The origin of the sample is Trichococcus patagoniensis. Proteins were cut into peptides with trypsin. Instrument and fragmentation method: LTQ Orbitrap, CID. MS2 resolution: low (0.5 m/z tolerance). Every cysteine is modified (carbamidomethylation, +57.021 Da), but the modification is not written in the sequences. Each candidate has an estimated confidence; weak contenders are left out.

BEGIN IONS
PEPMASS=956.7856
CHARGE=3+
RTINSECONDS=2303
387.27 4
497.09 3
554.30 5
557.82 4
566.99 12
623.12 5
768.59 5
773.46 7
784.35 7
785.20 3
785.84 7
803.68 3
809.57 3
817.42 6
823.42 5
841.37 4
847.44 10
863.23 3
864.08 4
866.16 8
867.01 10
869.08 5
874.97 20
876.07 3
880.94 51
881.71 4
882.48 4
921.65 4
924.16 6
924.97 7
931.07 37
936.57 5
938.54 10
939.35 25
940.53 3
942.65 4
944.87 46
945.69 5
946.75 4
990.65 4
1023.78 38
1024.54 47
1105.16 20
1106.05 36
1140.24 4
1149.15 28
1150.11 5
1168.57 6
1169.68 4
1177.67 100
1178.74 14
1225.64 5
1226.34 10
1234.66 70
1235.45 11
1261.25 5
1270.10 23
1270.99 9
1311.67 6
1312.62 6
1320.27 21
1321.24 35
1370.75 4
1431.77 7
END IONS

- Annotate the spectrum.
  {"1177.67": "y19++", "1234.66": "y20++", "880.94": "y22+++", "1023.78": "y16++", "931.07": "y15++", "1149.15": "y18++", "1270.10": "y21++", "874.97": "y22-H2O+++", "566.99": "y9++", "847.44": "y21+++", "1431.77": "y11", "773.46": "y6", "554.30": "b6-H2O", "869.08": "b15++", "387.27": "y6++", "809.57": "y13++"}

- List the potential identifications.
  EVTANGSYWENGEWIETEPMEIKR, confident, 99%

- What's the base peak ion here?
  It is y19++ at m/z 1177.67: the last 19 residues (GSYWENGEWIETEPMEIKR), charge 2+.

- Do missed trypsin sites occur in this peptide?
  n = 1; after K23.